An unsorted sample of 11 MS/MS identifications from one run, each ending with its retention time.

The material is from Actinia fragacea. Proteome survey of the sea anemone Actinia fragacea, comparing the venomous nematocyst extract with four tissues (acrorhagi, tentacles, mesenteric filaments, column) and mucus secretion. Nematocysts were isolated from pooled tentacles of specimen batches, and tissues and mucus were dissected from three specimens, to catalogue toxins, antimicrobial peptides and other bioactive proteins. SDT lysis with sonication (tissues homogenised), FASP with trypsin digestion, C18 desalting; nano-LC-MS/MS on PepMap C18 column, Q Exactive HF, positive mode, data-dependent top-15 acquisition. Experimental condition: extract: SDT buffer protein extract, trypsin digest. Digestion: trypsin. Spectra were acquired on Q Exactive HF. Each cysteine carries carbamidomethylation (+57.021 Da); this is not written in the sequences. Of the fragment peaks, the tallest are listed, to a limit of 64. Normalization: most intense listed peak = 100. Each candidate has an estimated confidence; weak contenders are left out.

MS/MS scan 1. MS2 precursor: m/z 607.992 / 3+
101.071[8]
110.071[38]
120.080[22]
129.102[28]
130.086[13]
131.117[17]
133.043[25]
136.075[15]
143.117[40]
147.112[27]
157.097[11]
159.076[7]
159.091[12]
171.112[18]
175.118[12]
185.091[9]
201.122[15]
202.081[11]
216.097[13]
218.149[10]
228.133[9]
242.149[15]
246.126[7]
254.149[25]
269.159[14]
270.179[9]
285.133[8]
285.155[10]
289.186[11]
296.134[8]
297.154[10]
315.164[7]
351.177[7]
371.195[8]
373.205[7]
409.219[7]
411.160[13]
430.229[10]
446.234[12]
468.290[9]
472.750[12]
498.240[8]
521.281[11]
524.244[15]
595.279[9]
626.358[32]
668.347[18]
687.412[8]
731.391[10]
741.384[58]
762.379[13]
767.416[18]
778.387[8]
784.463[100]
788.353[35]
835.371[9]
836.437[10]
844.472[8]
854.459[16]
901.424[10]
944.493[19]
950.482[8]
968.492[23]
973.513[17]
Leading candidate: GLNVHFVSNIDGTHIAK
How sure: 0.99
Assignments: 110.07 = imm. H; 120.08 = imm. F; 129.10 = y(1)-H2O; 130.09 = y(1)-NH3; 143.12 = a(2); 147.11 = y(1); 171.11 = b(2); 201.12 = y(2)-NH3; 218.15 = y(2); 285.16 = b(3); 296.13 = internal-GTH; 297.15 = internal-SNI-H2O; 315.16 = internal-SNI; 351.18 = internal-NVH; 371.20 = y(7)^2+; 409.22 = internal-GTHI; 411.16 = internal-DGTH; 468.29 = y(4); 498.24 = internal-NVHF; 521.28 = b(5); 626.36 = y(6); 668.35 = b(6); 741.38 = y(7); 767.42 = b(7); 836.44 = b(8)-H2O; 950.48 = b(9)-H2O; 968.49 = b(9)
Retention time: 39.2 min

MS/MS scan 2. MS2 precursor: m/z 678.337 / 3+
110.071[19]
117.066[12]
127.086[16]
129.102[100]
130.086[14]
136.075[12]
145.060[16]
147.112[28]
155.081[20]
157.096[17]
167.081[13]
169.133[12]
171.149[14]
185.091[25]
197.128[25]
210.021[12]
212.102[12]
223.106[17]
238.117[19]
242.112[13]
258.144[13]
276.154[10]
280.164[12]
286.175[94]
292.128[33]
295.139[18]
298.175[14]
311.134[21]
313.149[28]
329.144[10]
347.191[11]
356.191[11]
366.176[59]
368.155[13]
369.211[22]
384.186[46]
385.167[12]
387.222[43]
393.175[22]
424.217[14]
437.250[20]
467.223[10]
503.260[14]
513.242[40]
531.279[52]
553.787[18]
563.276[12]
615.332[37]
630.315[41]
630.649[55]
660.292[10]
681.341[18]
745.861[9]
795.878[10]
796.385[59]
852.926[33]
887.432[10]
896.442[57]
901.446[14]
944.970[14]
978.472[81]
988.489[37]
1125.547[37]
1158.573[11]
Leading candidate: SGPSITEHVHSELQPSAEK
How sure: 0.99
Assignments: 110.07 = imm. H; 117.07 = a(2); 129.10 = y(1)-H2O; 130.09 = y(1)-NH3; 145.06 = b(2); 147.11 = y(1); 242.11 = b(3); 258.14 = y(2)-H2O; 276.15 = y(2); 280.16 = internal-PSI-H2O; 295.14 = internal-QPS-H2O; 298.18 = internal-PSI; 311.13 = b(4)-H2O; 313.15 = internal-QPS; 329.14 = b(4); 347.19 = y(3); 366.18 = internal-EHV; 368.16 = internal-TEH; 384.19 = internal-QPSA; 385.17 = internal-PSAE; 424.22 = b(5)-H2O; 467.22 = internal-TEHV; 531.28 = y(5); 563.28 = y(10)^2+; 630.32 = y(17)^3+; 630.65 = y(17)^3+ isotope; 681.34 = y(12)^2+; 745.86 = y(13)^2+; 796.39 = y(14)^2+; 852.93 = y(15)^2+; 887.43 = y(16)-H2O^2+; 896.44 = y(16)^2+; 944.97 = y(17)^2+; 988.49 = y(9); 1125.55 = y(10)
Retention time: 24.3 min

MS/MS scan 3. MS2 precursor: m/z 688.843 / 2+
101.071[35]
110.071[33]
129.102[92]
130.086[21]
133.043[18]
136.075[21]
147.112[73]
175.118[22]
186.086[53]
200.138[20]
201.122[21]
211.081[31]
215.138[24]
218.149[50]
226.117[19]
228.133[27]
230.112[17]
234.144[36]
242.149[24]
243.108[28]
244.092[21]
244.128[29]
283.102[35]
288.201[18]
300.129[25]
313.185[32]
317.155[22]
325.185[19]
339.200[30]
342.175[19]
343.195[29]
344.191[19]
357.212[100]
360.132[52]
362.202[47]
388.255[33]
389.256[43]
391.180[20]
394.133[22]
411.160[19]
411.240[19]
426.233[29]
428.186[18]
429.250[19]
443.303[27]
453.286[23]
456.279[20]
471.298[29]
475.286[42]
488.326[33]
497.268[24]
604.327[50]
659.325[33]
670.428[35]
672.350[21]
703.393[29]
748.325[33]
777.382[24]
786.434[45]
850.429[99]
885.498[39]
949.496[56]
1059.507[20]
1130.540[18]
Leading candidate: ANNQVM[Oxidation]VEIQSK
How sure: 0.99
Assignments: 101.07 = imm. Q; 129.10 = y(1)-H2O; 130.09 = y(1)-NH3; 147.11 = y(1); 186.09 = b(2); 234.14 = y(2); 283.10 = b(3)-NH3; 300.13 = b(3); 342.18 = internal-NQV; 343.20 = y(6)-H2O^2+; 344.19 = y(3)-H2O; 362.20 = y(3); 411.16 = b(4)-NH3; 428.19 = b(4); 475.29 = y(4); 604.33 = y(5); 703.39 = y(6); 786.43 = y(7)-CH4SO; 850.43 = y(7); 885.50 = y(8)-CH4SO; 949.50 = y(8)
Retention time: 22.3 min

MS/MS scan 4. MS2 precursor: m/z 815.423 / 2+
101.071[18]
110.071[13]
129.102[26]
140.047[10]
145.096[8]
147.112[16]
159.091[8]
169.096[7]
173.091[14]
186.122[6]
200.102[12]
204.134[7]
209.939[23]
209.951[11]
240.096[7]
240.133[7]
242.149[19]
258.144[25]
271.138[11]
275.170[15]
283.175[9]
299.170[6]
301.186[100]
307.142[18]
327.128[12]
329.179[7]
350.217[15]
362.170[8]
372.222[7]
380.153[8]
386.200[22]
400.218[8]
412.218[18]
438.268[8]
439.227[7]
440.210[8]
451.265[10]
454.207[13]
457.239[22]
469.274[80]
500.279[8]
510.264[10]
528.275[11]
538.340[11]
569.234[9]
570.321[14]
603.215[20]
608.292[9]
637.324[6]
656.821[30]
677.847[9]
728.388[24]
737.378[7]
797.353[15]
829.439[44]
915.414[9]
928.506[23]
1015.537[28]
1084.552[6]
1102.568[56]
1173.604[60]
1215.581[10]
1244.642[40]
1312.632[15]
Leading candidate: SGLQAASSVTGTTPAPGK
How sure: 0.99
Assignments: 101.07 = imm. Q; 129.10 = y(1)-H2O; 147.11 = y(1); 169.10 = internal-PA; 186.12 = y(2)-H2O; 200.10 = internal-QA; 204.13 = y(2); 240.13 = b(3)-H2O; 242.15 = internal-LQ; 258.14 = b(3); 271.14 = internal-QAA; 283.18 = y(3)-H2O; 299.17 = internal-GLQ; 301.19 = y(3); 372.22 = y(4); 386.20 = b(4); 439.23 = b(5)-H2O; 440.21 = b(5)-NH3; 457.24 = b(5); 469.27 = y(5); 500.28 = a(6); 510.26 = b(6)-H2O; 528.28 = b(6); 570.32 = y(6); 677.85 = y(15)-H2O^2+; 728.39 = y(8); 829.44 = y(9); 928.51 = y(10); 1015.54 = y(11); 1084.55 = y(12)-H2O; 1102.57 = y(12); 1173.60 = y(13); 1244.64 = y(14); 1312.63 = b(15)-NH3
Retention time: 28.5 min

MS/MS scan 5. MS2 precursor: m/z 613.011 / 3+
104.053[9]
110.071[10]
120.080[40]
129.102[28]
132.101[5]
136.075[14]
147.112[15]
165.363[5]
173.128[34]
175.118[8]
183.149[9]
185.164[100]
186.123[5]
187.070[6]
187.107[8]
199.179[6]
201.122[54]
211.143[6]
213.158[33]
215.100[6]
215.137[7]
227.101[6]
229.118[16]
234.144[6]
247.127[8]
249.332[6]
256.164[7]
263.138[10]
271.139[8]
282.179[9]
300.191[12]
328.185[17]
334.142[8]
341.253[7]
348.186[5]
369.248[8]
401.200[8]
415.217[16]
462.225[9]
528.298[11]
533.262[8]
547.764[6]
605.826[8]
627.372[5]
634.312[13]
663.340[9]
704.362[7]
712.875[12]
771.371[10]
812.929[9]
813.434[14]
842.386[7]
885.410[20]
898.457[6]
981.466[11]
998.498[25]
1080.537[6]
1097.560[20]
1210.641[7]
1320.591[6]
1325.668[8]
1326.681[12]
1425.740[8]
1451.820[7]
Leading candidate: VISIVDIVLNHTANNSK
How sure: 0.99
Assignments: 110.07 = imm. H; 129.10 = y(1)-H2O; 147.11 = y(1); 173.13 = internal-IS-CO; 185.16 = a(2); 187.11 = internal-VD-CO; 201.12 = internal-IS; 213.16 = b(2); 215.10 = internal-VD; 229.12 = internal-DI; 234.14 = y(2); 282.18 = b(3)-H2O; 300.19 = b(3); 328.19 = internal-IVD; 348.19 = y(3); 415.22 = internal-SIVD; 462.23 = y(4); 533.26 = y(5); 605.83 = y(11)^2+; 627.37 = b(6); 634.31 = y(6); 663.34 = y(12)^2+; 704.36 = y(13)-NH3^2+; 712.88 = y(13)^2+; 771.37 = y(7); 812.93 = y(15)^2+; 813.43 = y(15)^2+ isotope; 885.41 = y(8); 981.47 = y(9)-NH3; 998.50 = y(9); 1080.54 = y(10)-NH3; 1097.56 = y(10); 1210.64 = y(11); 1325.67 = y(12); 1326.68 = y(12) isotope
Retention time: 64.1 min

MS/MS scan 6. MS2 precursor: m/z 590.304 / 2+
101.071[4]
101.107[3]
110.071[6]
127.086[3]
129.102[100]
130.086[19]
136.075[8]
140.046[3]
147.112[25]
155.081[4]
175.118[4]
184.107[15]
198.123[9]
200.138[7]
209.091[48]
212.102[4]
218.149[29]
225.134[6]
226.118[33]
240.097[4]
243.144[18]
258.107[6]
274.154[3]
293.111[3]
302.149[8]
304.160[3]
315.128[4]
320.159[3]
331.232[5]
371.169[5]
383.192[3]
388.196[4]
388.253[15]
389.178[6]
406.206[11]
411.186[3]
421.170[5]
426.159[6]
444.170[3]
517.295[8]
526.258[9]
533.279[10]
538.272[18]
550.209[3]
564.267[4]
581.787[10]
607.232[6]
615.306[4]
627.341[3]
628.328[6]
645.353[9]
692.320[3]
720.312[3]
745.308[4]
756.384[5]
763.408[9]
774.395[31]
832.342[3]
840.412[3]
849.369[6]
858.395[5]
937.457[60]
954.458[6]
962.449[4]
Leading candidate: NKYEQEGIAK
How sure: 0.99
Assignments: 101.07 = imm. Q; 101.11 = imm. K; 129.10 = y(1)-H2O; 130.09 = y(1)-NH3; 136.08 = imm. Y; 147.11 = y(1); 200.14 = y(2)-H2O; 218.15 = y(2); 225.13 = b(2)-H2O; 226.12 = b(2)-NH3; 240.10 = internal-EQ-H2O; 243.14 = b(2); 258.11 = internal-EQ; 293.11 = internal-YE; 315.13 = internal-QEG; 331.23 = y(3); 388.20 = b(3)-H2O; 388.25 = y(4); 389.18 = b(3)-NH3; 406.21 = b(3); 421.17 = internal-YEQ; 444.17 = internal-EQEG; 517.30 = y(5); 533.28 = y(9)^2+; 550.21 = internal-YEQE; 581.79 = precursor-NH3^2+; 627.34 = y(6)-H2O; 628.33 = y(6)-NH3; 645.35 = y(6); 756.38 = y(7)-H2O; 774.40 = y(7); 832.34 = b(7)-NH3; 849.37 = b(7); 937.46 = y(8); 962.45 = b(8)
Retention time: 9.3 min

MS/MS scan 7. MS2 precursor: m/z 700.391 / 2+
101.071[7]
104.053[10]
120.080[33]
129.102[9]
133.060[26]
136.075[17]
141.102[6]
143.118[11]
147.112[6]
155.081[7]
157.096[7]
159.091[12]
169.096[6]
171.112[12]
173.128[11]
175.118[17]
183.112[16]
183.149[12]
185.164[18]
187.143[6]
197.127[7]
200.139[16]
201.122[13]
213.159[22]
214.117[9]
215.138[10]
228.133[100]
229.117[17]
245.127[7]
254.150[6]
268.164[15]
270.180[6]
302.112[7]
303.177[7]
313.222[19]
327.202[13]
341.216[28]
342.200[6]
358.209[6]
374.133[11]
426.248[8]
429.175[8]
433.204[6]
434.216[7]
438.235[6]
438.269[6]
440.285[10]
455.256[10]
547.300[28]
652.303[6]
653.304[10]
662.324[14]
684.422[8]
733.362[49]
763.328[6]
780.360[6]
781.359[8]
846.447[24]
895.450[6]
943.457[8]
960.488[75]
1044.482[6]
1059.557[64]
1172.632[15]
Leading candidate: GAVIVNIADLMQR
How sure: 0.99
Assignments: 101.07 = a(2); 104.05 = imm. M; 143.12 = internal-AV-CO; 171.11 = internal-AV; 175.12 = y(1); 185.16 = internal-VI-CO; 200.14 = a(3); 201.12 = internal-DL-CO; 213.16 = internal-VI; 214.12 = internal-VN; 228.13 = b(3); 229.12 = internal-DL; 303.18 = y(2); 313.22 = a(4); 327.20 = internal-IVN; 341.22 = b(4); 434.22 = y(3); 440.29 = b(5); 547.30 = y(4); 662.32 = y(5); 733.36 = y(6); 846.45 = y(7); 943.46 = y(8)-NH3; 960.49 = y(8); 1059.56 = y(9); 1172.63 = y(10)
Retention time: 67.6 min

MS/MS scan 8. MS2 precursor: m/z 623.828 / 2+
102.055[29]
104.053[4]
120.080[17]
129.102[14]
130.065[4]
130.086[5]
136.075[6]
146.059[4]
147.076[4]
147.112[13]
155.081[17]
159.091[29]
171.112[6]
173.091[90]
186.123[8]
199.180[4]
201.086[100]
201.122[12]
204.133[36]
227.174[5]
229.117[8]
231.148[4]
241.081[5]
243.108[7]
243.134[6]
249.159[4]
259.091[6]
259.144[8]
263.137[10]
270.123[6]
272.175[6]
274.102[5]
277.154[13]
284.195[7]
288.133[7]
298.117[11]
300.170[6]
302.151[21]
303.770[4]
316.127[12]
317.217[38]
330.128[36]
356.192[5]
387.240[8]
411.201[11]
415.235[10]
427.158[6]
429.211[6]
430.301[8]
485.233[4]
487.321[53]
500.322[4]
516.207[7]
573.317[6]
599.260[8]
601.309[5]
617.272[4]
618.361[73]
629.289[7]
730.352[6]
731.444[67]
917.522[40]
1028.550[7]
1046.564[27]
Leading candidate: AEEWLMGLLGK
How sure: 0.99
Assignments: 102.06 = imm. E; 104.05 = imm. M; 129.10 = y(1)-H2O; 130.09 = y(1)-NH3; 147.11 = y(1); 159.09 = imm. W; 171.11 = internal-GL; 173.09 = a(2); 186.12 = y(2)-H2O; 199.18 = internal-LL-CO; 201.09 = b(2); 204.13 = y(2); 227.17 = internal-LL; 241.08 = internal-EE-H2O; 259.09 = internal-EE; 272.18 = internal-WL-CO; 284.20 = internal-GLL; 288.13 = internal-EW-CO; 298.12 = internal-EW-H2O; 300.17 = internal-WL; 302.15 = internal-LMG; 316.13 = internal-EW; 317.22 = y(3); 330.13 = b(3); 411.20 = internal-EWL-H2O; 415.24 = internal-LMGL; 429.21 = internal-EWL; 430.30 = y(4); 487.32 = y(5); 516.21 = b(4); 618.36 = y(6); 629.29 = b(5); 731.44 = y(7); 917.52 = y(8); 1028.55 = y(9)-H2O; 1046.56 = y(9)
Retention time: 74.3 min

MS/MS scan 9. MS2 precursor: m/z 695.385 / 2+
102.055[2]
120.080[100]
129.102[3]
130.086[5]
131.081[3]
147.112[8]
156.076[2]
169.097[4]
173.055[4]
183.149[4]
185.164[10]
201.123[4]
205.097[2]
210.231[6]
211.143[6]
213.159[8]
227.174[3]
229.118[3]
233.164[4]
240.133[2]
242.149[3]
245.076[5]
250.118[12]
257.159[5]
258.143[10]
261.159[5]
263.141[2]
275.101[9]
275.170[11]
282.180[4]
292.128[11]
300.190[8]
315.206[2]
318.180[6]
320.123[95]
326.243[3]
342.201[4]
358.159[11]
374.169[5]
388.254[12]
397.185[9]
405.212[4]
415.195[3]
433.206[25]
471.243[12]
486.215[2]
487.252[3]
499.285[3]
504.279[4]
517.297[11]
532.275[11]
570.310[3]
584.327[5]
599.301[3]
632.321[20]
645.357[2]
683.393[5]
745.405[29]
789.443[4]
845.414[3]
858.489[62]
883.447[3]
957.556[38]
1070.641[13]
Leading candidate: DGFLVLLDELQK
How sure: 0.99
Assignments: 102.06 = imm. E; 120.08 = imm. F; 129.10 = y(1)-H2O; 130.09 = y(1)-NH3; 147.11 = y(1); 173.06 = b(2); 185.16 = internal-LV-CO; 201.12 = internal-LD-CO; 205.10 = internal-GF; 213.16 = internal-LV; 227.17 = internal-LL; 229.12 = internal-LD; 233.16 = internal-FL-CO; 242.15 = internal-LQ; 245.08 = internal-DE; 257.16 = y(2)-H2O; 258.14 = y(2)-NH3; 261.16 = internal-FL; 275.17 = y(2); 292.13 = a(3); 318.18 = internal-GFL; 320.12 = b(3); 326.24 = internal-LVL; 342.20 = internal-LLD; 358.16 = internal-LDE; 388.25 = y(3); 405.21 = a(4); 415.20 = b(4)-H2O; 433.21 = b(4); 471.24 = internal-LLDE; 486.22 = internal-DELQ; 499.29 = y(4)-H2O; 504.28 = a(5); 517.30 = y(4); 532.28 = b(5); 632.32 = y(5); 645.36 = b(6); 745.41 = y(6); 858.49 = y(7); 957.56 = y(8); 1070.64 = y(9)
Retention time: 76.0 min

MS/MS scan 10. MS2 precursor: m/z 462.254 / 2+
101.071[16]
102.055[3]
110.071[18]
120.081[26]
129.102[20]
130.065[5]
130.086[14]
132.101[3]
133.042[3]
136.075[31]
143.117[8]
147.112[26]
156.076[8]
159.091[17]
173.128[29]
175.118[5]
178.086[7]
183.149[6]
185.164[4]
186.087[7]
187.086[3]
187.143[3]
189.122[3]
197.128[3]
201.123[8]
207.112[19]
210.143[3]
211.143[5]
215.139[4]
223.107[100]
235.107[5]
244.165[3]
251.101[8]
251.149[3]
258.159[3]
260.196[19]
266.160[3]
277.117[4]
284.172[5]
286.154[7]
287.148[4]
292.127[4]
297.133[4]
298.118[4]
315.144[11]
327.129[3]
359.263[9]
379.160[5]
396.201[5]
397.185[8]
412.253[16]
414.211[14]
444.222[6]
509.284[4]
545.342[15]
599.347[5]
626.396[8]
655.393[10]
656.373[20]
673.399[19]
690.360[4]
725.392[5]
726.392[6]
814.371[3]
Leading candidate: SYQWVIK
How sure: 0.99
Assignments: 101.07 = imm. Q; 129.10 = y(1)-H2O; 130.09 = y(1)-NH3; 136.08 = imm. Y; 147.11 = y(1); 159.09 = imm. W; 223.11 = a(2); 251.10 = b(2); 258.16 = internal-WV-CO; 260.20 = y(2); 286.15 = internal-WV; 287.15 = internal-QW-CO; 292.13 = internal-YQ; 315.14 = internal-QW; 359.26 = y(3); 379.16 = b(3); 414.21 = internal-QWV; 545.34 = y(4); 656.37 = y(5)-NH3; 673.40 = y(5)
Retention time: 38.8 min

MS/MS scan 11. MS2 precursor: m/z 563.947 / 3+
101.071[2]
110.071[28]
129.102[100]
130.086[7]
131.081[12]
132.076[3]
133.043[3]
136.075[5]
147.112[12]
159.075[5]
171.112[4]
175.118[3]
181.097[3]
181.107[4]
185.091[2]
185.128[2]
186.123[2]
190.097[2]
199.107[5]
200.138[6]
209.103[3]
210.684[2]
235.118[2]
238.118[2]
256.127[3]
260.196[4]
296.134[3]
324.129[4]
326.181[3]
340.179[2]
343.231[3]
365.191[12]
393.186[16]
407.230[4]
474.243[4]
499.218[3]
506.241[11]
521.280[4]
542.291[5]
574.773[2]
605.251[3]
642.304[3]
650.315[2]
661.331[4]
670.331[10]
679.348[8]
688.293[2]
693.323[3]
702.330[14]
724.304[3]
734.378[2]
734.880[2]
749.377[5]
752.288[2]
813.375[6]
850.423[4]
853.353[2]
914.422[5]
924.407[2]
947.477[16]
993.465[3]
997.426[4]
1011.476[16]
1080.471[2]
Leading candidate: SAKPSAHPTYQDM[Oxidation]IK
How sure: 0.99
Assignments: 101.07 = imm. Q; 110.07 = imm. H; 129.10 = y(1)-H2O; 130.09 = y(1)-NH3; 131.08 = a(2); 136.08 = imm. Y; 147.11 = y(1); 159.08 = b(2); 238.12 = internal-PSA-H2O; 256.13 = internal-PSA; 260.20 = y(2); 296.13 = internal-SAH; 340.18 = b(7)^2+; 343.23 = y(3)-CH4SO; 393.19 = internal-PSAH; 407.23 = y(3); 474.24 = y(8)-CH4SO^2+; 506.24 = y(8)^2+; 542.29 = b(6); 574.77 = y(9)^2+; 605.25 = internal-PTYQD; 642.30 = b(12)^2+; 650.32 = y(5); 661.33 = b(7)-H2O; 670.33 = y(12)-CH4SO^2+; 679.35 = b(7); 693.32 = y(12)-H2O^2+; 702.33 = y(12)^2+; 749.38 = y(6)-CH4SO; 752.29 = internal-PTYQDM[Oxidation]; 813.38 = y(6); 850.42 = y(7)-CH4SO; 914.42 = y(7); 947.48 = y(8)-CH4SO; 993.47 = y(8)-H2O; 1011.48 = y(8)
Retention time: 12.6 min